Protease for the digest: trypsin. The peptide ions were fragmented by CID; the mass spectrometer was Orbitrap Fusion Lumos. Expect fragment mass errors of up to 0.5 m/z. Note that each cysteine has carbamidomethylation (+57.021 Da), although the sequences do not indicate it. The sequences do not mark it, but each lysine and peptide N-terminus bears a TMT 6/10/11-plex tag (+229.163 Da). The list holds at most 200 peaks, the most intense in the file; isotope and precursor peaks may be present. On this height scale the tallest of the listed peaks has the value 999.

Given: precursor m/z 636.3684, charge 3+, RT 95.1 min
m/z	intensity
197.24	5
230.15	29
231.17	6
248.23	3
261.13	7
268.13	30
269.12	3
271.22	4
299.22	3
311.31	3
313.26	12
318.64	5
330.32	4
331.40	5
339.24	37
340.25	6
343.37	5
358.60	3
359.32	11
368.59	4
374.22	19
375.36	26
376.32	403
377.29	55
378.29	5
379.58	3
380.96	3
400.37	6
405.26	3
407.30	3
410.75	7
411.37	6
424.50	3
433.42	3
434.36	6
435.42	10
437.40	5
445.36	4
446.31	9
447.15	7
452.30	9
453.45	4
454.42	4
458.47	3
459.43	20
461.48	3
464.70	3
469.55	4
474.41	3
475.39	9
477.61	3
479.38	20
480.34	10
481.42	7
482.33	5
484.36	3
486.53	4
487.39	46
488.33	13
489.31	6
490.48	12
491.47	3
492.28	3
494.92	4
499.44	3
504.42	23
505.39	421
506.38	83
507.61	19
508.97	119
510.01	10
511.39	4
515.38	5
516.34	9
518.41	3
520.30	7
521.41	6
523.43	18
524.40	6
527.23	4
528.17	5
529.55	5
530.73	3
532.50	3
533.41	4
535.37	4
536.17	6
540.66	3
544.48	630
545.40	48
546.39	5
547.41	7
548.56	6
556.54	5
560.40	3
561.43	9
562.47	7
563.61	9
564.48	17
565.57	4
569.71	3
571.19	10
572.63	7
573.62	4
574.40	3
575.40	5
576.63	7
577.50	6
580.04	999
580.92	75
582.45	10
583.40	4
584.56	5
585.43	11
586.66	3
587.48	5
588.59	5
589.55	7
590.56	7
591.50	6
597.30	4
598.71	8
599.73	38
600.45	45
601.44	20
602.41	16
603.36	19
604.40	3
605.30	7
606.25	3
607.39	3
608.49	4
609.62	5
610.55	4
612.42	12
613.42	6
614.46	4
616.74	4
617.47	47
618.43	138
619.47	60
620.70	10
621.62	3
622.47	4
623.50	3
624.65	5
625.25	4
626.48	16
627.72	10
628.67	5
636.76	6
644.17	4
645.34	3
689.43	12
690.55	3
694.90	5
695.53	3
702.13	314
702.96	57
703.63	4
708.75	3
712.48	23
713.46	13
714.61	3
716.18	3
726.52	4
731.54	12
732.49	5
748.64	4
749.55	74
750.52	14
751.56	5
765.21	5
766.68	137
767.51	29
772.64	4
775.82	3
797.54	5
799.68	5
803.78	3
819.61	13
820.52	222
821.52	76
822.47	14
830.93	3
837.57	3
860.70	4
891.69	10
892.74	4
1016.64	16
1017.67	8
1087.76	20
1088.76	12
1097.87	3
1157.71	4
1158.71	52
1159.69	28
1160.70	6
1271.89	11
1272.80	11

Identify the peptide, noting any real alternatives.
{"LFAAGMPVAALMEK": "98%"}

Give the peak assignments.
376.32 is y1 +K; 505.39 is y2 +E; 749.55 is y4 +LM; 375.36 is y4++; 459.43 is b7++; 508.97 is b8++ +V; 1158.71 is b10 +AA; 580.04 is b10++; 702.13 is b12++ +LM; 766.68 is b13++ +E; 618.43 is y3-H2O; 544.48 is y8++ or b9++; 820.52 is y5 or b6; 377.29 is y1 isotope; 506.38 is y2 isotope; 750.52 is y4 isotope; 1159.69 is b10 isotope

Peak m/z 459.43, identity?
The ion at m/z 459.43 is b7++, corresponding to the first 7 residues (LFAAGMP), charge 2+.